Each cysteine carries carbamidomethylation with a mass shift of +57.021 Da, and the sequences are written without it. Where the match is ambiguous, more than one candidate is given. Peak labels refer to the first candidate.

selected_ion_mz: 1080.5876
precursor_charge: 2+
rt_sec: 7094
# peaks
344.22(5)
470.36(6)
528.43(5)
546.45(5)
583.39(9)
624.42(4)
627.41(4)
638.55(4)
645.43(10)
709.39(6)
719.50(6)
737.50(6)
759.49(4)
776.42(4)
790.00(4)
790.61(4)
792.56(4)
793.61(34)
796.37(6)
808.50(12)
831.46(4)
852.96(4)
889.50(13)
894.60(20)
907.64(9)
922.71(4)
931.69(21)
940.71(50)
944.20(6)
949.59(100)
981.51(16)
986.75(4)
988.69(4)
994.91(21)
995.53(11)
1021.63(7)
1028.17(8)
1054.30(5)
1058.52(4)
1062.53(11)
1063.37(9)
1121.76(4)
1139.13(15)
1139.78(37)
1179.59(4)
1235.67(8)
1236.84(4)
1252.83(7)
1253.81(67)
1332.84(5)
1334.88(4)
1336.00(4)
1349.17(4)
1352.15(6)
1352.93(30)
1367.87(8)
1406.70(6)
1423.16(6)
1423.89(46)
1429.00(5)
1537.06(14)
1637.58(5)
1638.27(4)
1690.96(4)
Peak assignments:
470.36: y4
583.39: y5
793.61: y7
894.60: y8
981.51: y9
1139.78: y11
1253.81: y12
627.41: y12++
1352.93: y13
1423.89: y14
1537.06: y15
949.59: y18++
624.42: b5
737.50: b6
808.50: b7
907.64: b8
1021.63: b9
1179.59: b11
1367.87: b13
1690.96: b16
1121.76: y11-H2O
1334.88: y13-H2O
940.71: y18-H2O++
719.50: b6-H2O
790.61: b7-H2O
889.50: b8-H2O
1336.00: y13-H2O M+1
Call: YVPYTIAVNGTSTPILSDLK[+8.0142]
Match confidence: firm
Modified residues: a heavy SILAC label on K20 | Elemental formula: C93[13C]6H158N20[15N]2O31 | Theoretical neutral mass: 2159.1605 Da | Share of listed intensity explained: 68% | Backbone bonds with an ion: 11 of 19 | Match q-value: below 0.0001 | Residues the ladder does not order: Y1-V2, P3-T5, G10-T11, P14-I15, S17-K20

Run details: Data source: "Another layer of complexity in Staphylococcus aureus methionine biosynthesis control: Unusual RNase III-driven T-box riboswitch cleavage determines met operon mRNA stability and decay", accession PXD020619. Organism of origin: Staphylococcus aureus subsp. aureus str. Newman. Digestion enzyme: trypsin. Fragmentation mode: CID. Fragments were measured at unit resolution, so match them within 0.5 m/z.